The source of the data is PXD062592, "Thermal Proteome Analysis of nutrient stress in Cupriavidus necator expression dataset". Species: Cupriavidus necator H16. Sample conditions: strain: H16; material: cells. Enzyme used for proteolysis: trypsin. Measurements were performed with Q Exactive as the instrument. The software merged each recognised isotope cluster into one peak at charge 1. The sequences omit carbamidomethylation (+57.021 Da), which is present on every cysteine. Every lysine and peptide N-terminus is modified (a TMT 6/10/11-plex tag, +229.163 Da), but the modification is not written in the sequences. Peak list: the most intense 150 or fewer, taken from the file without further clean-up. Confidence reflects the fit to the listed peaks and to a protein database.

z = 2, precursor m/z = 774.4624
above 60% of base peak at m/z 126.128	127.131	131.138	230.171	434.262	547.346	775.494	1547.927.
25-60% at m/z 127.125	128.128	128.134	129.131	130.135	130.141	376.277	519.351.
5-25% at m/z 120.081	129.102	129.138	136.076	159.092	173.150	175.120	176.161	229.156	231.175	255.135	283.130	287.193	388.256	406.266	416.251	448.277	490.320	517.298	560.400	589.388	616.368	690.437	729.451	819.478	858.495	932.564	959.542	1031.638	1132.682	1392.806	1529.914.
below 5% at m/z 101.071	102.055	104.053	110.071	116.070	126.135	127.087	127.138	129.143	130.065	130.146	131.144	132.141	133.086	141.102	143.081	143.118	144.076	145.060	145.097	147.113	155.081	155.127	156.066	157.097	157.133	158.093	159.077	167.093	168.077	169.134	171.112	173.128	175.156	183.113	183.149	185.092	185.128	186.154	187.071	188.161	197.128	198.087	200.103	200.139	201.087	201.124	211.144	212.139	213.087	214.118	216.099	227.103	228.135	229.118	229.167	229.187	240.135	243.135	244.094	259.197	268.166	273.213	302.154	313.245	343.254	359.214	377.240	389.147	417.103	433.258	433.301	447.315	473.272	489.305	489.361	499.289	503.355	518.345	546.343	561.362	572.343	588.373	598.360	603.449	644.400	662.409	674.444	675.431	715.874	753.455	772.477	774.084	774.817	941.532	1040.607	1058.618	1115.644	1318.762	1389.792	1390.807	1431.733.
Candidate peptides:
- WTVLETVGGK 0.99
Modified residues: only the fixed ones; Calculated monoisotopic mass: 1546.9125 Da; Mass error: -1.4 ppm; Share of listed intensity explained: 60%; Bond coverage: 9 of 9; Organism: Cupriavidus necator; Neutral mass: 1546.910 Da
Ions assigned:
102.055	Imm-E
126.128	tag reporter
126.135	tag reporter
127.125	tag reporter
127.131	tag reporter
127.138	tag reporter
128.128	tag reporter
128.134	tag reporter
129.131	tag reporter
129.138	tag reporter
129.143	tag reporter
130.135	tag reporter
130.141	tag reporter
130.146	tag reporter
131.138	tag reporter
131.144	tag reporter
132.141	tag reporter isotope
159.092	Imm-W
214.118	internal-VGG
230.171	cleaved tag
231.175	cleaved tag isotope
376.277	y1
388.256	a1
416.251	b1
433.301	y2
489.305	a2
490.320	y3
499.289	b2-H2O
517.298	b2
588.373	a3
589.388	y4
598.360	b3-H2O
616.368	b3
690.437	y5
729.451	b4
819.478	y6
858.495	b5
932.564	y7
941.532	b6-H2O
959.542	b6
1031.638	y8
1040.607	b7-H2O
1058.618	b7
1115.644	b8
1132.682	y9
1547.927	precursor